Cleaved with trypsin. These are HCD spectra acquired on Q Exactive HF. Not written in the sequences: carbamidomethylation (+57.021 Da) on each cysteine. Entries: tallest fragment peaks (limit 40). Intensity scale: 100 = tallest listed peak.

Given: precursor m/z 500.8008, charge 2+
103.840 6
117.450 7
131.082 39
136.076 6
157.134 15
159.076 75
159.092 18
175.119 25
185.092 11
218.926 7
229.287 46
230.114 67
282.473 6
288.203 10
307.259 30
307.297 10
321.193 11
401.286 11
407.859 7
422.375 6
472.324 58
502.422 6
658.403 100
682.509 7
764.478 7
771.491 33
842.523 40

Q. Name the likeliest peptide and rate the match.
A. SAALWALIR
Reliability: 0.99

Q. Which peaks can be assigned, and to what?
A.
a2	131.082
b2	159.076
imm. W	159.092
y1	175.119
b3	230.114
y2	288.203
y5-17^2	321.193
y3	401.286
y4	472.324
y5	658.403
y6	771.491
y7	842.523

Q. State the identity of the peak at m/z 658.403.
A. You are looking at y5 at m/z 658.403, which corresponds to the last 5 residues (WALIR), charge 1+.